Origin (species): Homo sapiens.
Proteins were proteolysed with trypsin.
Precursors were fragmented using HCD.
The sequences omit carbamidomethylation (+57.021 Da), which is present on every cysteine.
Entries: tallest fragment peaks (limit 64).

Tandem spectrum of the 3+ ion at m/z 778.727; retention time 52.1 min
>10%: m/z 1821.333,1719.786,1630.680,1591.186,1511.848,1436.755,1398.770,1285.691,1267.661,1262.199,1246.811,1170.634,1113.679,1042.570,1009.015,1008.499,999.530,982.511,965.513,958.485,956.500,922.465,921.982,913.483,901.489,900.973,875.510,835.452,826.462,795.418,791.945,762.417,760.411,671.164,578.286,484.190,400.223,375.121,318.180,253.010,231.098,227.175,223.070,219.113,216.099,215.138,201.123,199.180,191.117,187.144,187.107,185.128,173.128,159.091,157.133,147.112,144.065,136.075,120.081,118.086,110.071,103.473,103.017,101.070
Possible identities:
1. FAVSQ(+0.98)MSALLDSAHLLASSTQR, 0.98
Chemical formula: C100H164N28O34S; Share of listed intensity explained: 51%; Backbone bonds with an ion: 13 of 21; Taxon: Homo sapiens
Fragment ions:
- y5, 578.29
- y7, 762.42
- y8, 875.51
- y11, 1170.63
- y13, 1398.77
- y14, 1511.85
- y15^2, 791.95
- y16^2, 835.45
- y17^2, 900.97
- y18^2, 965.51
- y19^2, 1009.02
- b2, 219.11
- b3, 318.18
- b18^2, 922.47
- y12-H2O, 1267.66
- y16-H2O^2, 826.46
- y18-H2O^2, 956.50
- b18-H2O^2, 913.48
- a2, 191.12
- internal-AL-CO, 157.13
- internal-AL, 185.13
- internal-LL, 227.18
- immonium Q, 101.07
- immonium H, 110.07
- immonium F, 120.08